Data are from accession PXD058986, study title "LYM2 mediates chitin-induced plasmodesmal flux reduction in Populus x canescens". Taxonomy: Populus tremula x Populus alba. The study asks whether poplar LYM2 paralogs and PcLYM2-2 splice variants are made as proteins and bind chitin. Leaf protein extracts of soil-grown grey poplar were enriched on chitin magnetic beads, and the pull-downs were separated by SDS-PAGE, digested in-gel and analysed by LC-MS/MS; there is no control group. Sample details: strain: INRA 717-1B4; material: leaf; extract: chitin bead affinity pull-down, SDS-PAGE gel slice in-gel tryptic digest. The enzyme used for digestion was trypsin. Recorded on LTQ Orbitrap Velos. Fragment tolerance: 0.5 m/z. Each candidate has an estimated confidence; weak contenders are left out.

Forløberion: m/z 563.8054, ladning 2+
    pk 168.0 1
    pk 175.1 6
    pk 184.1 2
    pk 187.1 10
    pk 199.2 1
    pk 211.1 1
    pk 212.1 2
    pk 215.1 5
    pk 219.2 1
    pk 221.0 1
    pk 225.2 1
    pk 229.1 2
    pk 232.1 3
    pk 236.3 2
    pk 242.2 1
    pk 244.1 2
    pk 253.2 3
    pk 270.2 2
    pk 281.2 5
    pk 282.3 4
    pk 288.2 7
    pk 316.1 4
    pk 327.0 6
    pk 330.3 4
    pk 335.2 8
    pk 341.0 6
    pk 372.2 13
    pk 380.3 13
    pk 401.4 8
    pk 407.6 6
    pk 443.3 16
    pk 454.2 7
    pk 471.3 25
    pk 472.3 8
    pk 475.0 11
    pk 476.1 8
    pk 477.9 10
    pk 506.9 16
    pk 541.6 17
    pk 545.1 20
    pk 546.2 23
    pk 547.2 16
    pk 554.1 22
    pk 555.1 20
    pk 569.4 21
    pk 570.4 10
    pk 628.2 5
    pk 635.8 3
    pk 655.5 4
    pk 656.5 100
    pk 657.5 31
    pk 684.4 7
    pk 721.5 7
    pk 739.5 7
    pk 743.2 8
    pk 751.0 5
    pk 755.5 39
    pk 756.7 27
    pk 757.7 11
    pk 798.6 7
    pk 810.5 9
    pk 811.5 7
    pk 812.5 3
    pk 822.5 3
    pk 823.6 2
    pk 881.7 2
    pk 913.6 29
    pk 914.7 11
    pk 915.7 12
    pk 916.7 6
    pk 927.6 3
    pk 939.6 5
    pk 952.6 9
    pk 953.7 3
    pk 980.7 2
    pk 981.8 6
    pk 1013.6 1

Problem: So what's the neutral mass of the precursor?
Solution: First m/z − 1.00728, then × 2: 1125.596 Da.

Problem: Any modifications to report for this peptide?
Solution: The answer is yes: carbamidomethylation on the N-terminus and carbamidomethylation on C3.

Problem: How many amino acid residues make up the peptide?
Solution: Residue count: 10.

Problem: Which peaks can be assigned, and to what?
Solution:
m/z 175.1: y1 +R
m/z 288.2: y2 +I
m/z 401.4: y3 +L
m/z 569.4: y5 +PA
m/z 656.5: y6 +S
m/z 755.5: y7 +V
m/z 915.7: y8 +C[Carbamidomethyl]
m/z 506.9: y9^2+ +P
m/z 212.1: b2 +[Carbamidomethyl]-GP
m/z 372.2: b3 +C[Carbamidomethyl]
m/z 471.3: b4 +V
m/z 952.6: b9
m/z 270.2: y2-18
m/z 184.1: a2
m/z 443.3: a4
m/z 570.4: y5 M+1
m/z 657.5: y6 M+1
m/z 916.7: y8 M+1
m/z 953.7: b9 M+1

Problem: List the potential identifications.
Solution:
#1 [Carbamidomethyl]-GPC[Carbamidomethyl]VSPALIR | 85%
#2 none of these | 15%

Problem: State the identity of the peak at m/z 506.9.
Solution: The signal at m/z 506.9 is annotated y9^2+: the last 9 residues (PCVSPALIR), charge 2+.

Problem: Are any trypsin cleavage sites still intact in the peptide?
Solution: The peptide contains none.

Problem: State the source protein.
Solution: Polygalacturonase (POPTR_010G152000, U5G278, Populus trichocarpa), residues 213 to 222; it is shared, with other genes numbering 2.

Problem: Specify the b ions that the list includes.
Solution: b2, b3, b4 and b9.